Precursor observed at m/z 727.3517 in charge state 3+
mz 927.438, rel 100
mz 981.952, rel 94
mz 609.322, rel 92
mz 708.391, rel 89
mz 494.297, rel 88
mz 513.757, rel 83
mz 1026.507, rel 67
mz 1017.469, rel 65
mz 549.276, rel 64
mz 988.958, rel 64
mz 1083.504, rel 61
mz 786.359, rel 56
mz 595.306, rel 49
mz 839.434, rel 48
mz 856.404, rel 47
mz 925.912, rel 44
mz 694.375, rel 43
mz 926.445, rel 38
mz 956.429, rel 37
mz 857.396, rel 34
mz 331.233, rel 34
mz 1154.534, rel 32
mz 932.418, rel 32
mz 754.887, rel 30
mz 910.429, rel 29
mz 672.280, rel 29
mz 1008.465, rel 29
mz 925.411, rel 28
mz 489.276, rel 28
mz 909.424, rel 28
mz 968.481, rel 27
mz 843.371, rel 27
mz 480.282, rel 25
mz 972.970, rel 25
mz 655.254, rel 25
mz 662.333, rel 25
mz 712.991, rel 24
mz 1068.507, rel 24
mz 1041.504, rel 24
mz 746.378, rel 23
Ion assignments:
m/z 331.233: y3 +LAK
m/z 494.297: y4 +Y
m/z 609.322: y5 +D
m/z 708.391: y6 +V
m/z 839.434: y7 +M
m/z 968.481: y8 +Q[Deamidated]
m/z 1083.504: y9 +D
m/z 1154.534: y10 +A
m/z 754.887: y14 2+
m/z 672.280: b6
m/z 856.404: b8 +AL
m/z 927.438: b9 +A
m/z 1026.507: b10 +V
m/z 746.378: y14-NH3 2+
m/z 655.254: b6-NH3
m/z 909.424: b9-H2O
m/z 910.429: b9-H2O iso1
Match: EAQ[Deamidated]ENVALAVADQ[Deamidated]MVDYLAK [moderate, 70%] or EAQEN[Deamidated]VALAVADQ[Deamidated]MVDYLAK [very low, 25%]
Measured neutral mass: 2179.033 Da

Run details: Protein cleavage by trypsin. Data were collected with CID fragmentation on LTQ Orbitrap Velos.